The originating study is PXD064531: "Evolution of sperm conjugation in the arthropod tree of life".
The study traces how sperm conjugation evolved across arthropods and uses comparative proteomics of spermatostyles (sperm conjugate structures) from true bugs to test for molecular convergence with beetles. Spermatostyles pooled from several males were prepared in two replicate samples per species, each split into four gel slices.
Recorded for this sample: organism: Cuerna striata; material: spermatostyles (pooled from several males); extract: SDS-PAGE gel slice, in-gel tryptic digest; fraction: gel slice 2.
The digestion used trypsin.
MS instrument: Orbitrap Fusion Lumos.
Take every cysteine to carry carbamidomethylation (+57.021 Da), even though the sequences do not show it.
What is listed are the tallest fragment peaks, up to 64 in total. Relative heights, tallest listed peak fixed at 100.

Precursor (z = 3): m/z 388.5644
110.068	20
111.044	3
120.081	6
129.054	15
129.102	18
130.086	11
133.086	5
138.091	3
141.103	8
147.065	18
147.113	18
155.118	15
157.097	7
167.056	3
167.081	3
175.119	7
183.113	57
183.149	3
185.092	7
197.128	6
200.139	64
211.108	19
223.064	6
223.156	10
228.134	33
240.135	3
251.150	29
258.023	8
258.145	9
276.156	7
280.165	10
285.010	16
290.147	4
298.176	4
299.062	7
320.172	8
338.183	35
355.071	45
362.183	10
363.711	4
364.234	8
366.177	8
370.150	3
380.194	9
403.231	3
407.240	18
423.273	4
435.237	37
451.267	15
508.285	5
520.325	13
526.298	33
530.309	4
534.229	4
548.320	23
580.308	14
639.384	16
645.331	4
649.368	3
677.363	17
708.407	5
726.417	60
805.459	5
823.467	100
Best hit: LNLPSLHLEK 99%
Precursor error: +0.3 ppm
Share of listed intensity explained: 66%
Backbone bonds with an ion: 7 of 9
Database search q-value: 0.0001
Measured neutral mass: 1162.671 Da
Order taken from the database: L1-N2, H7-L8
Assigned peaks: y1-18 129.10, y1-17 130.09, y1 147.11, int(PS-28) 157.10, int(PS-18) 167.08, int(PS) 185.09, a2 200.14, b2-17 211.11, int(LH-28) 223.16, b2 228.13, int(LH) 251.15, y2-18 258.15, y2 276.16, int(LPS-18) 280.17, int(LPS) 298.18, int(SLH-18) 320.17, int(SLH) 338.18, int(HLE-18) 362.18, y6^2+ 363.71, int(LHL) 364.23, int(HLE) 380.19, y7-18^2+ 403.23, int(PSLH) 435.24, int(SLHL) 451.27, y4-18 508.29, y4 526.30, int(PSLHL) 548.32, y5 639.38, int(PSLHLE) 677.36, y6-18 708.41, y6 726.42, y7-18 805.46, y7 823.47